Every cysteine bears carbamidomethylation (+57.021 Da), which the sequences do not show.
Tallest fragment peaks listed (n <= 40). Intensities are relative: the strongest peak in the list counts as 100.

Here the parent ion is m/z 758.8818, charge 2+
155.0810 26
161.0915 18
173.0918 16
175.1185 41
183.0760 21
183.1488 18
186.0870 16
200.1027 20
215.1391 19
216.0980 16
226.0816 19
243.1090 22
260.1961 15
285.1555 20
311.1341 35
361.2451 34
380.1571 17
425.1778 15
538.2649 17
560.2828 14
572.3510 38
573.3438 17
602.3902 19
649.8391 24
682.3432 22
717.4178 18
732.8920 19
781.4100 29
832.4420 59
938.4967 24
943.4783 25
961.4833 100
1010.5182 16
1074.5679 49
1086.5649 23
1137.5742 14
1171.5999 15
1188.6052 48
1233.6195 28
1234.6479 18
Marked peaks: y2+ (260.1961), y3+ (361.2451), y5+ (602.3902), y6+ (717.4178), y7+ (832.4420), y8+ (961.4833), y9+ (1074.5679), y10+ (1188.6052), y8-H2O+ (943.4783), y10-NH3+ (1171.5999), y11-H2O++ (649.8391), b2-H2O+ (183.0760), b3-H2O+ (311.1341), b4-H2O+ (425.1778), b5-H2O+ (538.2649), a2+ (173.0918), AQ internal (200.1027), TL internal (215.1391), QN internal (243.1090)
Rank 1: EAQNLEDDLQTLK, probability 0.50; EAQNIEDDLQTLK, probability 0.50
The I/L forms fit the peaks equally well.

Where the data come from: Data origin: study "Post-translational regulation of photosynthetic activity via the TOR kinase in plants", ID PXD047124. The sample comes from Nicotiana benthamiana. Recorded for this sample: material: leaf; treatment: biotin labelling; time: 2 h; extract: streptavidin enrichment of biotinylated proteins. Digestion: trypsin. The mass spectrometer used was Q Exactive, with HCD as the fragmentation method.